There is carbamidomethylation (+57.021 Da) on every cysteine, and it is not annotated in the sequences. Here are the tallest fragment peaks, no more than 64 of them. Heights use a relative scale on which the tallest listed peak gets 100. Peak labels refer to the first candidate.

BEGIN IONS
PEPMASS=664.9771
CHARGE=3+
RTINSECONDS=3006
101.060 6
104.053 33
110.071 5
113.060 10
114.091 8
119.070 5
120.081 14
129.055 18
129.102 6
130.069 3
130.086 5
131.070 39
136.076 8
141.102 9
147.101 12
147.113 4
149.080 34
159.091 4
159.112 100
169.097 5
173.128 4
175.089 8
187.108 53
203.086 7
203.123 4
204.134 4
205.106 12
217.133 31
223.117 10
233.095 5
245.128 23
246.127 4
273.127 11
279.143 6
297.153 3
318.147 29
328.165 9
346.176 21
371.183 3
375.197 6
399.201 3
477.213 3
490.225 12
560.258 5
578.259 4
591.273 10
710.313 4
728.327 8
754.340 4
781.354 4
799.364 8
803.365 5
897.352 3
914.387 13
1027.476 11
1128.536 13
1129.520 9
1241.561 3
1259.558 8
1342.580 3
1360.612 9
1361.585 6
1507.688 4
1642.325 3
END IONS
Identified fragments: 147.113 y1; 204.134 y2; 375.197 y4; 490.225 y5; 591.273 y6; 728.327 y7; 799.364 y8; 914.387 y9; 1027.476 y10; 1128.536 y11; 1259.558 y12; 1360.612 y13; 1507.688 y14; 754.340 y14(2+); 187.108 b2; 318.147 b3; 129.102 y1-H2O; 130.086 y1-NH3; 710.313 y7-H2O; 781.354 y8-H2O; 897.352 y9-NH3; 1241.561 y12-H2O; 1342.580 y13-H2O; 169.097 b2-H2O; 159.112 a2; 175.089 int MA-CO; 203.086 int MA; 217.133 int PF-CO; 233.095 int TM; 245.128 int PF; 328.165 int PFT-H2O; 346.176 int PFT; 477.213 int PFTM; 578.259 int PFTMT; 104.053 immonium M; 110.071 immonium H; 120.081 immonium F
Candidate: SVMAPFTMTIDAHTN[Deamidated]GNGK
Probability correct: 95%
Molecular formula: C84H133N23O29S2; Precursor mass error: +0.7 ppm; Bonds covered: 15 of 18; From protein: Apolipoprotein B-100 (APOB, P04114); Protein's organism: Homo sapiens; Measured neutral mass: 1991.909 Da

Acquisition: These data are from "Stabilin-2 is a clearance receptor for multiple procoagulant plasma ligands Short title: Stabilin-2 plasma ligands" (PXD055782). Organism of origin: Homo sapiens. Cleavage enzyme: trypsin. Data were collected with HCD fragmentation on Q Exactive.